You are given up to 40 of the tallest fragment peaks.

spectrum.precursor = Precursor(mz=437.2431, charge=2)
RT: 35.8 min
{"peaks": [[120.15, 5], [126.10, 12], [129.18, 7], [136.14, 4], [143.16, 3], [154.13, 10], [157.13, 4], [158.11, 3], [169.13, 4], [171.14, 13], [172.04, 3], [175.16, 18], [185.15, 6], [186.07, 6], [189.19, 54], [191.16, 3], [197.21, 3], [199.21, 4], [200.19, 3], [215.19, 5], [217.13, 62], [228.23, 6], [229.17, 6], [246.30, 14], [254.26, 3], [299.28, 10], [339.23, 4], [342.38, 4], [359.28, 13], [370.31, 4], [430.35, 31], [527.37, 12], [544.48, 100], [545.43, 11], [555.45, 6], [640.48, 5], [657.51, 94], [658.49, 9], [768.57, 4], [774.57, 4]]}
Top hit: SEINALAR
Est. probability: 99%
Modifications: none
Error: +0.1 ppm
Share of listed intensity explained: 79%
Cleavages seen: 6 of 7
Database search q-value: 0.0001
From protein: Phage holin family protein (DR_0863, Q9RW06)
Protein positions: 38-45
Neutral mass: 872.472 Da
Stretches of unproven order: S1-E2
Peaks accounted for:
  544.48 y5
  657.51 y6
  217.13 b2
  189.19 a2
  430.35 y4
  175.16 y1
  246.30 y2
  359.28 y3
  527.37 y5-NH3
  545.43 y5 M+1
  658.49 y6 M+1
  229.17 y2-NH3
  228.23 y2-H2O
  640.48 y6-NH3
  342.38 y3-NH3
  768.57 y7-H2O
  157.13 y1-H2O
  199.21 b2-H2O

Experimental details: The digest was prepared with trypsin. MS2 fragmentation method: HCD. Fragment masses are of low resolution, good to about 0.5 m/z.